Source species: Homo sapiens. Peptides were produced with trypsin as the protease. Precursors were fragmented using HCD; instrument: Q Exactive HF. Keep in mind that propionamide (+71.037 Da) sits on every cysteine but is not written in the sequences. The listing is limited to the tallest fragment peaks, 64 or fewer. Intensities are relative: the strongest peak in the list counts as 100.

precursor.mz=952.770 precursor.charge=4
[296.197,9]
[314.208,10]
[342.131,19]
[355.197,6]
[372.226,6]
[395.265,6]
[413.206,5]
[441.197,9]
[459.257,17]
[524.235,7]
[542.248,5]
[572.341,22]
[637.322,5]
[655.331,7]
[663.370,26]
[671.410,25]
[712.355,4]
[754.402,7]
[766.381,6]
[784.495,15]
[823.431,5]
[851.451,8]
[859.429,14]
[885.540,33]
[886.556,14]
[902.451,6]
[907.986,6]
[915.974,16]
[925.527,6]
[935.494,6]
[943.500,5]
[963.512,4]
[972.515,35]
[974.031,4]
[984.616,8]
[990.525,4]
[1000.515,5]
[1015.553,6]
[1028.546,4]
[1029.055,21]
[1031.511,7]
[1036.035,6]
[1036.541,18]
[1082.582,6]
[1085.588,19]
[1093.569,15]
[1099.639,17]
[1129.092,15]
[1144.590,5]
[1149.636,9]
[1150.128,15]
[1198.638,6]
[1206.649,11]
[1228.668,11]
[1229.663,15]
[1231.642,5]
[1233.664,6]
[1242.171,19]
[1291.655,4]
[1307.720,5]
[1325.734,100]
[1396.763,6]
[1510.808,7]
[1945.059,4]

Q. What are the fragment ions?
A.
372.226,y3
459.257,y4
572.341,y5
671.410,y6
784.495,y7
885.540,y8
984.616,y9
1099.639,y10
1228.668,y11
1325.734,y12
663.370,y12^2+
1396.763,y13
1510.808,y14
314.208,b3
851.451,b17^2+
907.986,b18^2+
972.515,b19^2+
1029.055,b20^2+
1085.588,b21^2+
1149.636,b22^2+
1206.649,b23^2+
1242.171,b24^2+
355.197,y3-NH3
1307.720,y12-H2O
296.197,b3-H2O
395.265,b4-H2O
1082.582,b11-NH3
963.512,b19-H2O^2+
1233.664,b24-NH3^2+
342.131,internal PED
441.197,internal PEDV
542.248,internal PEDVT
655.331,internal PEDVTL
1150.128,b22^2+ iso1
1229.663,y11 iso1

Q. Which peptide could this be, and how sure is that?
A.
1. LISVNSVSLEGVSHHAAIEILQNAPEDVTLVISQPK | very strong

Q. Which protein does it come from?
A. Tyrosine-protein phosphatase non-receptor type 13 (PTPN13, Q12923), residues 1144 to 1179.

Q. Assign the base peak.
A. m/z 1325.734 is due to y12, that is, the last 12 residues (PEDVTLVISQPK), charge 1+.

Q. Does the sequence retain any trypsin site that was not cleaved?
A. No, none.

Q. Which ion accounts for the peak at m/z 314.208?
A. m/z 314.208 is b3: the first 3 residues (LIS), charge 1+.